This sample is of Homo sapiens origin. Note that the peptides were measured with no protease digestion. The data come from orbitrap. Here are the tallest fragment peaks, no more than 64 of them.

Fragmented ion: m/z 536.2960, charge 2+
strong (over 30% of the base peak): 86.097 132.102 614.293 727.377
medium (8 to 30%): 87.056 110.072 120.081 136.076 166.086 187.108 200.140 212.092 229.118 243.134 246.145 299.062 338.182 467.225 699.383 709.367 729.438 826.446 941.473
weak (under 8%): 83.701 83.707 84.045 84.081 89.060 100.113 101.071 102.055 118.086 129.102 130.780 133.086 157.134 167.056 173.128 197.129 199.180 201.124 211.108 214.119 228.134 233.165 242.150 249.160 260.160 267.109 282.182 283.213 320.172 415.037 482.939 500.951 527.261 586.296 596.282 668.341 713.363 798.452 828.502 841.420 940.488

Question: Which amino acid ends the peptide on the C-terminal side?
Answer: Leucine or isoleucine [L/I].

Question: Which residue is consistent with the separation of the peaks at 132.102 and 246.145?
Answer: The gap equals 114.043 and corresponds to asparagine (N), which has a residue mass of 114.043.

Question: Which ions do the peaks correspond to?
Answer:
  132.102 y1+ +L
  246.145 y2+ +N
  201.124 b2+ +SL
  338.182 b3+ +H
  467.225 b4+ +E
  614.293 b5+ +F
  727.377 b6+ +L
  826.446 b7+ +V
  940.488 b8+ +N
  228.134 y2-H2O+
  229.118 y2-NH3+
  320.172 b3-H2O+
  596.282 b5-H2O+
  709.367 b6-H2O+
  173.128 a2+
  586.296 a5+
  699.383 a6+
  798.452 a7+
  214.119 internal VN
  267.109 internal HE
  527.261 internal LHEF
  84.045 immonium E-H2O
  86.097 immonium L/I
  87.056 immonium N
  102.055 immonium E
  110.072 immonium H
  120.081 immonium F

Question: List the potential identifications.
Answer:
1) SLHEFLVNL | confident, 99%